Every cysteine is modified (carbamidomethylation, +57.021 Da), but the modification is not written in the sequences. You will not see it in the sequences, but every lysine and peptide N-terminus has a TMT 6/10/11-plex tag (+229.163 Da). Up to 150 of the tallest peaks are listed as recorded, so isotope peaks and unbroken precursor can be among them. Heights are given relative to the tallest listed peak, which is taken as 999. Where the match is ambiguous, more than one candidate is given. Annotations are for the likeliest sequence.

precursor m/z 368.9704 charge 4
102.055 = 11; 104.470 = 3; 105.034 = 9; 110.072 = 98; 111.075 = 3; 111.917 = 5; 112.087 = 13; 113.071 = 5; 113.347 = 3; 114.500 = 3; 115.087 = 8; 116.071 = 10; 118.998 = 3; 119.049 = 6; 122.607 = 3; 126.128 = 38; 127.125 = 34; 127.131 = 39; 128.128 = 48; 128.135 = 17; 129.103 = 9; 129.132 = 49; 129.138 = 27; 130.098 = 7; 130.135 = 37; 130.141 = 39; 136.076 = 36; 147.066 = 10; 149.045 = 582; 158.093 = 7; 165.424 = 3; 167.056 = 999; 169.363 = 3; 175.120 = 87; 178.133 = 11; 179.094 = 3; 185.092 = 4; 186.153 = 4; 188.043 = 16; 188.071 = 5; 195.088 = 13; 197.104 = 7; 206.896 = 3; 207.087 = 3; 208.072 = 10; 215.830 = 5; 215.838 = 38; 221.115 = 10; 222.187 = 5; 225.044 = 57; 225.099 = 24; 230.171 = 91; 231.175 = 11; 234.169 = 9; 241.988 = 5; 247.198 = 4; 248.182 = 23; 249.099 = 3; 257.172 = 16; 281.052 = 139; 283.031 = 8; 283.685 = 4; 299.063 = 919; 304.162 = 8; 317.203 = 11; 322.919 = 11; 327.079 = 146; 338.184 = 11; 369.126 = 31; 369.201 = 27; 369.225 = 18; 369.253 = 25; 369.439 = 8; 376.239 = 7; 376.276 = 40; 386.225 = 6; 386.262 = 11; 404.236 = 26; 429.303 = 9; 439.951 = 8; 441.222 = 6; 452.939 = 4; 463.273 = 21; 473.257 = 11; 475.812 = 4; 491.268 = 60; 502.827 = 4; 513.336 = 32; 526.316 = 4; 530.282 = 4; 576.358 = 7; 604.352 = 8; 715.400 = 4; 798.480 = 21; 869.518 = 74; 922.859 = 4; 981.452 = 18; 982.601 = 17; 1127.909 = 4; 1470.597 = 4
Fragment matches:
ion	m/z
imm. E	102.06
imm. H	110.07
imm. H 13C	111.08
imm. R-NH3	112.09
reporter ion	126.13
reporter ion	127.13
reporter ion	127.13
reporter ion	128.13
reporter ion	128.14
reporter ion	129.13
reporter ion	129.14
reporter ion	130.14
reporter ion	130.14
y1-NH3	158.09
y1	175.12
y3++	221.12
whole tag	230.17
whole tag 13C	231.18
y2	304.16
b1	317.20
a2	376.24
y8+++	386.23
b2	404.24
y3	441.22
a3	463.27
b3-H2O	473.26
b3	491.27
y7-H2O++	526.32
b7-H2O++	576.36
b4	604.35
y4	798.48
y5	869.52
y6	982.60
Leading candidate: SSSLAKHER, probability 90%
Formula: C57[13C]8H111N17[15N]2O19; Mass error: +0.8 ppm; Cleavages seen: 8 of 8; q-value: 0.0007; Protein: Zinc finger protein 184 (ZNF184, Q99676); Residues: 542-550; Taxon: Homo sapiens; Measured neutral mass: 1471.852 Da; Order not shown by the fragments: none

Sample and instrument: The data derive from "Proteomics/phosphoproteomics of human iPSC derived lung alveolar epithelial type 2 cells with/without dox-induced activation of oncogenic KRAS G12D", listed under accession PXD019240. The sample was obtained from Homo sapiens. The sample was digested using trypsin. Analysis was carried out on Q Exactive HF-X. Peaks come from MaxQuant's processed lists, in which most multiply charged fragments are given as 1+.